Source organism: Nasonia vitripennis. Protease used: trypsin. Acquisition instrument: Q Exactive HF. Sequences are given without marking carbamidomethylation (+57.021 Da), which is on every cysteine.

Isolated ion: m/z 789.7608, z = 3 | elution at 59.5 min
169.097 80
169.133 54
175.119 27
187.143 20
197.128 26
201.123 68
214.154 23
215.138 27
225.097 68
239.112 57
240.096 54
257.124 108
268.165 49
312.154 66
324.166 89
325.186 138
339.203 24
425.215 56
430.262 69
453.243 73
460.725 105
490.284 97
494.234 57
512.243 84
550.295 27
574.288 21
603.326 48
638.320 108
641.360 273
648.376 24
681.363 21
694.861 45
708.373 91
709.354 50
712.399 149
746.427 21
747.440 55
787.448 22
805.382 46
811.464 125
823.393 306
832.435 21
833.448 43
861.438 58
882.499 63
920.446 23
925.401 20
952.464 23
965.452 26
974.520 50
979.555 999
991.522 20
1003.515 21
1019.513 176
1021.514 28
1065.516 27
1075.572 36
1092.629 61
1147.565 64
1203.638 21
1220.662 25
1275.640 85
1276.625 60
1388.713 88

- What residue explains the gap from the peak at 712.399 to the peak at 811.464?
  Gap 99.065: valine (V), residue mass 99.068.

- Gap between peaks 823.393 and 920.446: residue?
  That is a gap of 97.053, so it matches proline (P) (residue mass 97.053).

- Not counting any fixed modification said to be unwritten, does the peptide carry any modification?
  None to report.

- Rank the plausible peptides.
  SHVTSPVDPVQQLPAVAPNPVSK - 99%

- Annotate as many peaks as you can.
  979.56 = y10; 823.39 = b8; 641.36 = y6; 1019.51 = b10; 712.40 = y7; 325.19 = internal-PVQ; 811.46 = y8; 257.12 = internal-QQ; 638.32 = b12²⁺; 460.73 = b9²⁺; 490.28 = y10²⁺; 708.37 = b7; 324.17 = b3; 1388.71 = b13; 1275.64 = b12; 512.24 = b5; 169.10 = internal-PA; 453.24 = internal-PVQQ; 430.26 = y4; 201.12 = internal-VT; 225.10 = b2; 312.15 = internal-PVD; 1147.57 = b11; 882.50 = y9; 1092.63 = y11; 494.23 = b5-H2O; 425.22 = b4; 169.13 = internal-PV-CO; 268.17 = internal-PAV; 805.38 = b8-H2O; 694.86 = b13²⁺; 550.30 = internal-PAVAPN; 197.13 = internal-PV; 339.20 = internal-QLP; 920.45 = b9; 574.29 = b11²⁺; 991.52 = a10

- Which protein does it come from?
  Uncharacterized protein (A0A7M7H408), residues 165 to 187.

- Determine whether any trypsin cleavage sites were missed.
  Count: 0.

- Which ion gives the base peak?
  mz=979.555; ion=y10; description=the last 10 residues (PAVAPNPVSK), charge 1+